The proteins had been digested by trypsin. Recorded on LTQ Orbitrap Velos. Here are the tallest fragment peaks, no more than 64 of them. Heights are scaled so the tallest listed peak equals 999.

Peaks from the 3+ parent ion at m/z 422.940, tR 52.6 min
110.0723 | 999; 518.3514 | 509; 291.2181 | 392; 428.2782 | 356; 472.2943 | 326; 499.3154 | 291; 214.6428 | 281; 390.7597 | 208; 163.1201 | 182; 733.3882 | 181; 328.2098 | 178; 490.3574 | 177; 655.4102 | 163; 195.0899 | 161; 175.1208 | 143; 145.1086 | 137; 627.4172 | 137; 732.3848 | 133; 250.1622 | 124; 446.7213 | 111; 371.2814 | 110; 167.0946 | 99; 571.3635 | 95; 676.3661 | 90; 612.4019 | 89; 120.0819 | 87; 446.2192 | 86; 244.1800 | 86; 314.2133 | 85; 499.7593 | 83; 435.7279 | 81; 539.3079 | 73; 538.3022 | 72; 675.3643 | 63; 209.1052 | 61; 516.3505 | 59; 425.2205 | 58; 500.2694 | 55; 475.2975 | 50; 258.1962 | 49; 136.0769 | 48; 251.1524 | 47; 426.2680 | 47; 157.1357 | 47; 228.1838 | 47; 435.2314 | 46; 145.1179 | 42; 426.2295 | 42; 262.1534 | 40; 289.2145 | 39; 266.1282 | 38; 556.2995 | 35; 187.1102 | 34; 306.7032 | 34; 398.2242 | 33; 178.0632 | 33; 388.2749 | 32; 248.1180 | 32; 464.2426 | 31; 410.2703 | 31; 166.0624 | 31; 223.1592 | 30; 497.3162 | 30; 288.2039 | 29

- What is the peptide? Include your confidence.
  1. [+144.1021]-LLFHLAHK[+144.1021]	0.90

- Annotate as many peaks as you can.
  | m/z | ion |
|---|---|
| 291.2181 | y1 +K[+144.1021] |
| 428.2782 | y2 +H |
| 214.6428 | y2++ |
| 499.3154 | y3 +A |
| 250.1622 | y3++ |
| 612.4019 | y4 +L |
| 306.7032 | y4++ |
| 258.1962 | b1 +[+144.1021]-L |
| 371.2814 | b2 +L |
| 518.3514 | b3 +F |
| 655.4102 | b4 +H |
| 328.2098 | b4++ |
| 410.2703 | y2-H2O |
| 490.3574 | a3 |
| 627.4172 | a4 |
| 209.1052 | int AH |
| 223.1592 | int HL-CO |
| 251.1524 | int HL |
| 398.2242 | int LFH |
| 110.0723 | immonium H |
| 120.0819 | immonium F |

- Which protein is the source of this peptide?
  Intraflagellar transport protein 56 (IFT56, A0AVF1), residues 126 to 133.

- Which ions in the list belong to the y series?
  y1, y2, y3 and y4.

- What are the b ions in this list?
  b1, b2, b3 and b4.